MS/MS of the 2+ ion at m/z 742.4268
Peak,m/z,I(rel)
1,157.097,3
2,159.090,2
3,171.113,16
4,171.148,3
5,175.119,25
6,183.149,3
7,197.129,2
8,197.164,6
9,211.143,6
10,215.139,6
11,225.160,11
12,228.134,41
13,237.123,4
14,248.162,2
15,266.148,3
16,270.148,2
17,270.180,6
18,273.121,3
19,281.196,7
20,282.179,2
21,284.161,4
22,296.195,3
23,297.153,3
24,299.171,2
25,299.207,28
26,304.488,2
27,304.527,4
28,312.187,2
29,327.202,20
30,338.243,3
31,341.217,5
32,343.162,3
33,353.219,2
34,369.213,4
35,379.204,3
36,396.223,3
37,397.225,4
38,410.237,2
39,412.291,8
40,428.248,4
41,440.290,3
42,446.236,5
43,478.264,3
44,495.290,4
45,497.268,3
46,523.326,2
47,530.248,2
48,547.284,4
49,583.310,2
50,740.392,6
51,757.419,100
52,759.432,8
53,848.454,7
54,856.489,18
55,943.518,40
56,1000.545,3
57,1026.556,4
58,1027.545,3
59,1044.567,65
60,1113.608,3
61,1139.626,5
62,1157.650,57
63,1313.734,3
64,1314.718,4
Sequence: GLGVLTSVPLTGVDR, 0.99
Mods: none
Elemental formula: C65H114N18O21
Calculated monoisotopic mass: 1482.8406 Da
Error: -1.0 ppm
Share of listed intensity explained: 79%
Bonds covered: 10 of 14
Observed mass: 1482.839 Da
Residues whose order the peaks leave open: G1-L2, P9-L10, G12-D14
Peak assignments:
m/z 757.419: y7
m/z 1044.567: y10
m/z 1157.650: y11
m/z 228.134: b3
m/z 943.518: y9
m/z 299.207: a4
m/z 175.119: y1
m/z 327.202: b4
m/z 856.489: y8
m/z 171.113: b2
m/z 412.291: a5
m/z 215.139: int(LT)
m/z 740.392: y7-NH3
m/z 270.180: int(LGV)
m/z 211.143: int(PL)
m/z 446.236: y4
m/z 284.161: int(SVP)
m/z 369.213: int(PLTG)
m/z 547.284: y5
m/z 1026.556: y10-H2O
m/z 157.097: int(GV)
m/z 440.290: b5
m/z 183.149: int(PL-CO)
m/z 273.121: y2-NH3
m/z 266.148: int(SVP-H2O)
m/z 1313.734: y13
m/z 1027.545: y10-NH3
m/z 583.310: int(PLTGVD)
m/z 197.129: int(VP)
m/z 523.326: b6-H2O

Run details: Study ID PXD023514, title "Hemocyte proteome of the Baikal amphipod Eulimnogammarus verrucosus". Sample conditions: organism: Eulimnogammarus verrucosus; material: hemocytes. Proteins were subjected to digestion with trypsin. Run on Q Exactive.